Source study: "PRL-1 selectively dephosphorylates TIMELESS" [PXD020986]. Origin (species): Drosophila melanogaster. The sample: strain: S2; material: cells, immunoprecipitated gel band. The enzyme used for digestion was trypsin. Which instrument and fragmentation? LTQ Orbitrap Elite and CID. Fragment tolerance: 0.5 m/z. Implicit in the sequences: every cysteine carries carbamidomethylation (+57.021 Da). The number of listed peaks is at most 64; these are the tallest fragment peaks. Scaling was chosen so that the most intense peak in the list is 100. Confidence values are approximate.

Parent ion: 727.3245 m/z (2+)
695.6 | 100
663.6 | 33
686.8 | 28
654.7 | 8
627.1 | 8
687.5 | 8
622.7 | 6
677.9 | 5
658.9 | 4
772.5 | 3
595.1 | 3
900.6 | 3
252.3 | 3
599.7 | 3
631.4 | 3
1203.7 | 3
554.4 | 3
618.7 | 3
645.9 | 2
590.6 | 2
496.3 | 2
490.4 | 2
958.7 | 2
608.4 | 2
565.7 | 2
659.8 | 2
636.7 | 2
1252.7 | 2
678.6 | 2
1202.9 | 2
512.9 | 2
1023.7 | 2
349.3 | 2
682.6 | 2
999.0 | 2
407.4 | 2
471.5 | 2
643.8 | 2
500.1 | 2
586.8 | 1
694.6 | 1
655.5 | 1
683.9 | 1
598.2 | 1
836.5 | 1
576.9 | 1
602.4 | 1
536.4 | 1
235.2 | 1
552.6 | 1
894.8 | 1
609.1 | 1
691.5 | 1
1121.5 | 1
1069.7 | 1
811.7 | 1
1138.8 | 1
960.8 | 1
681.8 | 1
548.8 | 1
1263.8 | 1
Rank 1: HNDEM[Oxidation]EKFM[Oxidation]LK - 90%
Modified residues: oxidation on M5 and oxidation on M9
Elemental formula: C61H96N16O21S2
Calculated monoisotopic mass: 1452.6377 Da
Precursor error: -2.3 ppm
Matched intensity: 10%
Backbone bonds with an ion: 6 of 10
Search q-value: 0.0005
Precursor neutral mass: 1452.634 Da
Residues whose order the peaks leave open: D3-E4, M5-E6, F8-L10
Marked peaks:
695.6 | 100 [n/a]
663.6 | 33 [n/a]
686.8 | 28 [n/a]
654.7 | 8 [b10(2+)]
627.1 | 8 [n/a]
687.5 | 8 [n/a]
622.7 | 6 [n/a]
677.9 | 5 [n/a]
658.9 | 4 [y10(2+)]
772.5 | 3 [b6]
595.1 | 3 [n/a]
900.6 | 3 [b7]
252.3 | 3 [b2]
599.7 | 3 [n/a]
631.4 | 3 [n/a]
1203.7 | 3 [n/a]
554.4 | 3 [y4]
618.7 | 3 [n/a]
645.9 | 2 [n/a]
590.6 | 2 [n/a]
496.3 | 2 [b4]
490.4 | 2 [n/a]
958.7 | 2 [y7]
608.4 | 2 [n/a]
565.7 | 2 [n/a]
659.8 | 2 [n/a]
636.7 | 2 [n/a]
1252.7 | 2 [n/a]
678.6 | 2 [n/a]
1202.9 | 2 [n/a]
512.9 | 2 [n/a]
1023.7 | 2 [n/a]
349.3 | 2 [n/a]
682.6 | 2 [n/a]
999.0 | 2 [n/a]
407.4 | 2 [n/a]
471.5 | 2 [n/a]
643.8 | 2 [n/a]
500.1 | 2 [n/a]
586.8 | 1 [n/a]
694.6 | 1 [n/a]
655.5 | 1 [n/a]
683.9 | 1 [n/a]
598.2 | 1 [n/a]
836.5 | 1 [n/a]
576.9 | 1 [n/a]
602.4 | 1 [n/a]
536.4 | 1 [n/a]
235.2 | 1 [n/a]
552.6 | 1 [n/a]
894.8 | 1 [n/a]
609.1 | 1 [n/a]
691.5 | 1 [n/a]
1121.5 | 1 [n/a]
1069.7 | 1 [n/a]
811.7 | 1 [n/a]
1138.8 | 1 [n/a]
960.8 | 1 [n/a]
681.8 | 1 [n/a]
548.8 | 1 [n/a]
1263.8 | 1 [n/a]